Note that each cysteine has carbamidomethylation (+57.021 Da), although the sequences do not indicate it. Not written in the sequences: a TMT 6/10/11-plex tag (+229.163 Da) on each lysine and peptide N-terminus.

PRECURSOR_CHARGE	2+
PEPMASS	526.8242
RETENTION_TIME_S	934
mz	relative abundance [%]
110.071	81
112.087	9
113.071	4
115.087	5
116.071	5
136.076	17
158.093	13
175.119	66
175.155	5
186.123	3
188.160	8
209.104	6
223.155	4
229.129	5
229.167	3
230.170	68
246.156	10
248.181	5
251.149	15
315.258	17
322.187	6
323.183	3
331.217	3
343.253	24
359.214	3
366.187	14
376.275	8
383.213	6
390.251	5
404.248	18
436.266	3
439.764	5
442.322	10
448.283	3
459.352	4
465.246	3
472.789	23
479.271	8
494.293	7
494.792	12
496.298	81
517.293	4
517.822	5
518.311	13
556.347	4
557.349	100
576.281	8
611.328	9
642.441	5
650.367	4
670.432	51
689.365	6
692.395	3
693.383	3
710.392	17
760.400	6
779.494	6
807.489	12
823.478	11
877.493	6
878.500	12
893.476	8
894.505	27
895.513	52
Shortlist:
  IVDLHAR - 70%
  LVDLHAR - 30%
These differ only by I and L, which have the same mass.
Fragment assignments for the leading candidate:
110.071 → immonium H
112.087 → immonium R-NH3
158.093 → y1-NH3+
175.119 → y1+
209.104 → internal HA
223.155 → internal LH-CO
229.129 → y2-NH3+
230.170 → intact tag
246.156 → y2+
251.149 → internal LH
315.258 → a1+
322.187 → internal LHA
343.253 → b1+
366.187 → y3-NH3+
383.213 → y3+
404.248 → b5++
439.764 → b6++
442.322 → b2+
465.246 → internal VDLH
479.271 → y4-NH3+
496.298 → y4+
517.822 → p-H2O++
518.311 → p-NH3++
557.349 → b3+
611.328 → y5+
642.441 → a4+
670.432 → b4+
710.392 → y6+
779.494 → a5+
807.489 → b5+

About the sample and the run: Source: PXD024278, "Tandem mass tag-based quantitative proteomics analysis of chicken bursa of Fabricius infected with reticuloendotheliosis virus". This one is from Gallus gallus. Sample details: strain: specific-pathogen-free chicken; material: bursa of Fabricius; fraction: 5. The sample was digested using trypsin. Spectra were recorded on Q Exactive Plus using HCD fragmentation.